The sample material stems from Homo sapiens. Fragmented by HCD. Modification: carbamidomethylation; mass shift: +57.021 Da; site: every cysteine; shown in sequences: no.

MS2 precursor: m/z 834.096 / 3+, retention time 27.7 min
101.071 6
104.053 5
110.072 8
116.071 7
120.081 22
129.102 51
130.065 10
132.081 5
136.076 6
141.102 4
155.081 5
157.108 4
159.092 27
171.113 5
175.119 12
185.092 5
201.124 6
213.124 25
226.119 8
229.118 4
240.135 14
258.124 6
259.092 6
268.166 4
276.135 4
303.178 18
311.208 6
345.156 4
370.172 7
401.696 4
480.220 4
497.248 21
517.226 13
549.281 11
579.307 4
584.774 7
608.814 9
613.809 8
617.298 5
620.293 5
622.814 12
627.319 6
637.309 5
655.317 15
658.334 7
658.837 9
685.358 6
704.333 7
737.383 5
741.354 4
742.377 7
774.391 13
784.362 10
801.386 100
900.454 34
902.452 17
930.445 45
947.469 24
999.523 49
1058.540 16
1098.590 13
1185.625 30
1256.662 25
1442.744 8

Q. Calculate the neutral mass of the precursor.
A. M = (m/z − 1.00728) × 3 = 2499.266 Da.

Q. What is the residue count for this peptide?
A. 23 amino acid residues.

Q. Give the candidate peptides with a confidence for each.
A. RPAGDGTFQKWASVVVPSGQEQR (prob. 0.99)

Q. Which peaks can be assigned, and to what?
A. 175.119 y1+, 303.178 y2+, 617.298 y5+, 704.333 y6+, 801.386 y7+, 900.454 y8+, 999.523 y9+, 1098.590 y10+, 1185.625 y11+, 1256.662 y12+, 1442.744 y13+, 497.248 b5+, 655.317 b7+, 401.696 b8++, 930.445 b9+, 1058.540 b10+, 622.814 b11++, 658.334 b12++, 157.108 y1-H2O+, 480.220 b5-NH3+, 637.309 b7-H2O+, 613.809 b11-H2O++, 742.377 b14-H2O++, 627.319 a7+, 902.452 a9+, 185.092 internal-PS, 226.119 internal-PAG, 258.124 internal-WA, 276.135 internal-FQ, 345.156 internal-WAS, 370.172 internal-PSGQ, 101.071 Q immonium, 120.081 F immonium, 159.092 W immonium, 658.837 b12++ M+1